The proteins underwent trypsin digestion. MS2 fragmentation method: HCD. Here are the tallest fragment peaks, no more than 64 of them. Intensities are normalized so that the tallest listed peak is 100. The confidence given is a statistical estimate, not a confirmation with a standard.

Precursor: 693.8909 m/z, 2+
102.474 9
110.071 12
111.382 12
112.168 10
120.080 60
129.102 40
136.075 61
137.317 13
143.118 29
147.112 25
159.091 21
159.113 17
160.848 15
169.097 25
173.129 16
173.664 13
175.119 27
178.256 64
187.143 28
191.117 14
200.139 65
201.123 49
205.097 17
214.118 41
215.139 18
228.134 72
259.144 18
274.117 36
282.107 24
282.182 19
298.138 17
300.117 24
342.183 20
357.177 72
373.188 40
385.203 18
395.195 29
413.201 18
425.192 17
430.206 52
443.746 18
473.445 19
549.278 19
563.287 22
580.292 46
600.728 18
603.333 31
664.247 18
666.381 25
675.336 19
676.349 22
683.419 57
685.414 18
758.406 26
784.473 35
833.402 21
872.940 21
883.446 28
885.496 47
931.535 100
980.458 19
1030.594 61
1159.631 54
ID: NLEVFTPIANLR [confident, 99%]
Elemental formula: C63H103N17O18
Calculated mass: 1385.7667 Da
Share of listed intensity explained: 30%
Order not fixed by the main ion series: N1-L2, P7-L11
Matched peaks:
  175.119 y1
  683.419 y6
  784.473 y7
  931.535 y8
  1030.594 y9
  228.134 b2
  357.177 b3
  200.139 a2
  282.182 PIA internal
  120.080 imm. F